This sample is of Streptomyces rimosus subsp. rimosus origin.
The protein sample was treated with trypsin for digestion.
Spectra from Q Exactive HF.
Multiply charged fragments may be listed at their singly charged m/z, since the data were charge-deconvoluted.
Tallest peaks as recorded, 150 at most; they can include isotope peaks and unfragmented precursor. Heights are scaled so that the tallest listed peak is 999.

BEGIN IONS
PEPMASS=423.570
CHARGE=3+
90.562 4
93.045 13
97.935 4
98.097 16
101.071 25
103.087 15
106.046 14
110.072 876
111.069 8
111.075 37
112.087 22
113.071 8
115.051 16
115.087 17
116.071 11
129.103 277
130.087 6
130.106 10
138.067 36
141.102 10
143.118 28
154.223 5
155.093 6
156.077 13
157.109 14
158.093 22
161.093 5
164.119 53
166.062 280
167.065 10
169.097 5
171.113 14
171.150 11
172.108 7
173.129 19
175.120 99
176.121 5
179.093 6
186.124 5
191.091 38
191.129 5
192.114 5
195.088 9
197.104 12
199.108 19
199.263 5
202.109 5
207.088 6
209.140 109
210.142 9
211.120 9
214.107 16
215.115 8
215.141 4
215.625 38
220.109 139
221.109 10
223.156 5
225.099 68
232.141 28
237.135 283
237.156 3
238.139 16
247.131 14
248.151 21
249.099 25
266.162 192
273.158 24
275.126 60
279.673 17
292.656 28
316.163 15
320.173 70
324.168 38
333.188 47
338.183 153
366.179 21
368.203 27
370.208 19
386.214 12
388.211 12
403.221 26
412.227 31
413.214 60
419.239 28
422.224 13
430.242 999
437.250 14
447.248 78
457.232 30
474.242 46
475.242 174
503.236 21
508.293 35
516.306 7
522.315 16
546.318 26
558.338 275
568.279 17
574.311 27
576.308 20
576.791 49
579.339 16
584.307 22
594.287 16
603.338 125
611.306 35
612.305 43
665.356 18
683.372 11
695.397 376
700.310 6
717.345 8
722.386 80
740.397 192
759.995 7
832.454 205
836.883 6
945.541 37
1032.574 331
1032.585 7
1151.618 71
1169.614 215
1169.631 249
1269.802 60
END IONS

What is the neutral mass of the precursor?
1267.688 Da [(m/z − 1.00728) × 3].

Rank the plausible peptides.
* VHSLHHKPTGR | very strong

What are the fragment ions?
110.072 immonium H, 111.075 immonium H iso1, 112.087 immonium R-NH3, 157.109 y1-H2O, 158.093 y1-NH3, 171.113 int. PT-CO, 175.120 y1, 176.121 y1 iso1, 197.104 int. HS-CO, 199.108 int. PT, 207.088 int. HS-H2O, 209.140 a2, 210.142 a2 iso1, 215.115 y2-NH3, 215.625 y4 2+, 225.099 int. HS, 232.141 y2, 237.135 b2, 238.139 b2 iso1, 247.131 int. HH-CO, 266.162 int. HK, 275.126 int. HH, 279.673 y5 2+, 316.163 y3-NH3, 320.173 int. HSL-H2O, 324.168 b3, 333.188 y3, 338.183 int. HSL, 388.211 int. LHH, 403.221 int. HHK, 412.227 y4-H2O, 413.214 y4-NH3, 419.239 b4-H2O, 430.242 y4, 437.250 b4, 475.242 int. HSLH, 516.306 int. LHHK, 546.318 a5, 558.338 y5, 574.311 b5, 695.397 y6, 832.454 y7, 945.541 y8, 1032.574 y9, 1151.618 y10-H2O, 1169.631 y10

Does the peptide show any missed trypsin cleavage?
Missed cleavages: none.

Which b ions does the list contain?
b2, b3, b4 and b5.

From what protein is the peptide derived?
DUF5107 domain-containing protein (SRIMR7_07075, A0ABY3YV89), residues 99 to 109.